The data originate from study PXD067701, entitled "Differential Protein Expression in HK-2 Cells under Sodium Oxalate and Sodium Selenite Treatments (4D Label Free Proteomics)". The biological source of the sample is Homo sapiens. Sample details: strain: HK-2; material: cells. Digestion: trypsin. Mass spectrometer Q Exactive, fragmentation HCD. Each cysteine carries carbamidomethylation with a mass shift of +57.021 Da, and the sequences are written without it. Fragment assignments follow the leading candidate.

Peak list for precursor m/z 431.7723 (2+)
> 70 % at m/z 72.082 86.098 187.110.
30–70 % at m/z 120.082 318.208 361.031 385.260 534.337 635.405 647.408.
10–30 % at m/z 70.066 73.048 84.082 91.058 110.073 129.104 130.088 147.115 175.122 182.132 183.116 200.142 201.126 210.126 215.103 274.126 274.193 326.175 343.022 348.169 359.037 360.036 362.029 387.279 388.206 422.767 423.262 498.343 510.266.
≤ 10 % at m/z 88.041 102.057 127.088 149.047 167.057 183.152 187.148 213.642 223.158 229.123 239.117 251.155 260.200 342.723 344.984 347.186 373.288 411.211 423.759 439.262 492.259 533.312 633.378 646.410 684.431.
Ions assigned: y1 = 175.122, y3 = 385.260, y4 = 498.343, y5 = 635.405, y5++ = 318.208, b2-H2O = 210.126, b3-H2O = 347.186, b3-NH3 = 348.169, a2 = 200.142, parent-H2O++ = 422.767, parent-NH3++ = 423.262, P immonium = 70.066, V immonium = 72.082, L/I immonium = 86.098, H immonium = 110.073
Match: QVHLPLR
Match confidence: 95%
Calculated mass: 861.5185 Da
Share of listed intensity explained: 40%
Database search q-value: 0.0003
Source protein: Calcium uniporter protein, mitochondrial (MCU, Q8NE86)
Protein positions: 339-345
Observed mass: 861.530 Da
Peptide ends: one end was not made by the enzyme
Residues the ladder does not order: Q1-V2, P5-L6